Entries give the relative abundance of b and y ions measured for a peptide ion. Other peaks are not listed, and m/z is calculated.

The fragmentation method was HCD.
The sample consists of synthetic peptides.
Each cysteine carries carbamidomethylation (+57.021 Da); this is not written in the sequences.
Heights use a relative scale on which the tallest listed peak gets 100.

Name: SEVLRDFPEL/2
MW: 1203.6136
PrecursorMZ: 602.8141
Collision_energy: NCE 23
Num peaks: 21
132.102 15 y(1)
217.082 30 b(2)
261.145 1 y(2)
316.150 13 b(3)
358.197 62 y(3)
424.219 7 b(7)^2
429.234 4 b(4)
472.745 19 b(8)^2
494.777 6 y(8)^2
505.266 3 y(4)
537.267 27 b(9)^2
559.298 1 y(9)^2
585.336 6 b(5)
620.293 1 y(5)
700.362 6 b(6)
776.394 10 y(6)
847.431 100 b(7)
889.478 19 y(7)
944.484 1 b(8)
988.546 23 y(8)
1073.526 31 b(9)

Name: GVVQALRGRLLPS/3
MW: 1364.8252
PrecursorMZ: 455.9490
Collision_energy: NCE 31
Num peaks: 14
106.050 1 y(1)
157.097 7 b(2)
203.103 9 y(2)
256.166 1 b(3)
399.751 1 y(7)^2
456.293 2 y(8)^2
469.288 1 b(9)^2
491.811 11 y(9)^2
525.830 2 b(10)^2
555.841 35 y(10)^2
582.372 5 b(11)^2
605.375 100 y(11)^2
642.393 1 y(6)
781.468 1 b(8)

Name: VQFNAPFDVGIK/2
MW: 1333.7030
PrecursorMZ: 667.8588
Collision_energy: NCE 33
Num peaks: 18
147.113 12 y(1)
228.134 75 b(2)
260.197 2 y(2)
317.218 16 y(3)
375.203 8 b(3)
388.221 2 y(7)^2
416.287 32 y(4)
423.740 2 y(8)^2
489.246 2 b(4)
531.314 12 y(5)
560.283 7 b(5)
618.325 2 y(11)^2
678.382 8 y(6)
775.435 100 y(7)
846.472 37 y(8)
960.515 31 y(9)
1018.499 8 b(9)
1107.583 52 y(10)